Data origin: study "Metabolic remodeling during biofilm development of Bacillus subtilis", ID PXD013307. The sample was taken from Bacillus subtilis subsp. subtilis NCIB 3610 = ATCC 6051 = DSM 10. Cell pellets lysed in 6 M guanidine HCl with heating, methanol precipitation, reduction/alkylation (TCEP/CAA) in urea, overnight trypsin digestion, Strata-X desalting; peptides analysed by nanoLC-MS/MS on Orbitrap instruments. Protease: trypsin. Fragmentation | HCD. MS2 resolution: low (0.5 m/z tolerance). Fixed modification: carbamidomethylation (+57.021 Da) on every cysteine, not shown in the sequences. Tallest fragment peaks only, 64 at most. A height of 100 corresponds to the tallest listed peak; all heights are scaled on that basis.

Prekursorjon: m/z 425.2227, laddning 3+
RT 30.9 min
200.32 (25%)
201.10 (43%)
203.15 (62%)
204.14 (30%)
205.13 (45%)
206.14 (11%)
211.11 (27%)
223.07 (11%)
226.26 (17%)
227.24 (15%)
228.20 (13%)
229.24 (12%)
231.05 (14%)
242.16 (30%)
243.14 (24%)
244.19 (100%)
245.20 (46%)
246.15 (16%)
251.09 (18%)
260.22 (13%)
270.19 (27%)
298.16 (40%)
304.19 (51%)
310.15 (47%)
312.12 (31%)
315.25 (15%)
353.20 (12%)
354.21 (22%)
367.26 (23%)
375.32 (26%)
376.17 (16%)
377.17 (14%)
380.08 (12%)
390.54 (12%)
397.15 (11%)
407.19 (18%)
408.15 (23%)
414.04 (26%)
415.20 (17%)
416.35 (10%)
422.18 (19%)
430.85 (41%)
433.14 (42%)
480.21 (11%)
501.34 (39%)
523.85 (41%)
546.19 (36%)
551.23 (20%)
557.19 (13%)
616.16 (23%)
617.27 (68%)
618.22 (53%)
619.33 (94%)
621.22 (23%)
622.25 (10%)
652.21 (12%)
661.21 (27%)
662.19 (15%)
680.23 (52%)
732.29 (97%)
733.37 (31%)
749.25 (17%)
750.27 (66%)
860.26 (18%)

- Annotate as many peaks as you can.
  - b(2)-NH3, 211.11
- y(2), 304.19
- b(3)-NH3, 397.15
- b(3), 414.04
- y(7)^2, 430.85
- y(3), 433.14
- y(8)^2, 523.85
- y(4), 546.19
- y(5), 661.21
- y(5) isotope, 662.19
- y(6), 732.29
- y(6) isotope, 733.37
- y(7), 860.26

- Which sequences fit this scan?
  {"NIWKADLEER": "high"}